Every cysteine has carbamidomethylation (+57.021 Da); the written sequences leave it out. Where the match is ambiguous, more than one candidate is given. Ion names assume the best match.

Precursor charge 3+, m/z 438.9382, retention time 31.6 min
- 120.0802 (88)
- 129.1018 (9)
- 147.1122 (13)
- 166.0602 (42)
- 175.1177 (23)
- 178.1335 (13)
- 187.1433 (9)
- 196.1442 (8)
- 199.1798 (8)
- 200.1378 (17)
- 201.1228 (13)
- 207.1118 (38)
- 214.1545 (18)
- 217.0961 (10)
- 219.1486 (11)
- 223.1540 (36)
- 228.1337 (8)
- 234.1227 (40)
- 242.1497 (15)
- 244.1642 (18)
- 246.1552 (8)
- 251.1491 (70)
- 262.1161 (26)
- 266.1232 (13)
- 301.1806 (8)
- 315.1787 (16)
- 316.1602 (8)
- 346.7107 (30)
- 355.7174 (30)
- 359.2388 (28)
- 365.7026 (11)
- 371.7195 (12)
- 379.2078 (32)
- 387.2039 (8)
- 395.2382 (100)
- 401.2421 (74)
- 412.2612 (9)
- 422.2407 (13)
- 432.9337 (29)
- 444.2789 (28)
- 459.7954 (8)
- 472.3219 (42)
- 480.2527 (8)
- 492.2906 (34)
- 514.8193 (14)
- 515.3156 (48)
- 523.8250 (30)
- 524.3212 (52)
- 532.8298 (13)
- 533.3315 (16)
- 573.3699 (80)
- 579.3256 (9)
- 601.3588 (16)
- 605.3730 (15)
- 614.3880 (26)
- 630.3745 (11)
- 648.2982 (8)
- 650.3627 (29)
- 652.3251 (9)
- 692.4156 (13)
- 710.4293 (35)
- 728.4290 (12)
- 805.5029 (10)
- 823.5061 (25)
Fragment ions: y1 (175.1177) | y2 (246.1552) | y3 (359.2388) | y4 (472.3219) | y5 (573.3699) | y6 (710.4293) | y6++ (355.7174) | y7 (823.5061) | y7++ (412.2612) | y9++ (532.8298) | y10++ (601.3588) | y10+++ (401.2421) | b2 (251.1491) | b3 (379.2078) | b4 (492.2906) | b5 (605.3730) | b6++ (371.7195) | b7++ (422.2407) | y6-H2O (692.4156) | y6-H2O++ (346.7107) | y7-H2O (805.5029) | y8-H2O++ (459.7954) | y9-H2O++ (523.8250) | y9-NH3++ (524.3212) | a2 (223.1540) | precursor-H2O+++ (432.9337) | int. QI-CO (214.1545) | int. QI (242.1497) | int. HQ (266.1232) | y9++ isotope (533.3315)
Sequence: LHQIIHTLLAR - 99%
Modified residues: none | Precursor error: -0.3 ppm | Matched intensity: 53% | Bonds covered: 10 of 10 | Protein match: Nuclear Pore complex Protein (npp-9, Q86G90) | Location: 76-86 | Taxon: Caenorhabditis elegans | Observed mass: 1313.793 Da

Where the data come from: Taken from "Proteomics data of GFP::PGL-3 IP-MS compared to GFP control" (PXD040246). The sample was taken from Caenorhabditis elegans. Proteolysis: trypsin. Fragmentation was carried out by HCD, with Orbitrap Exploris 480 as the instrument.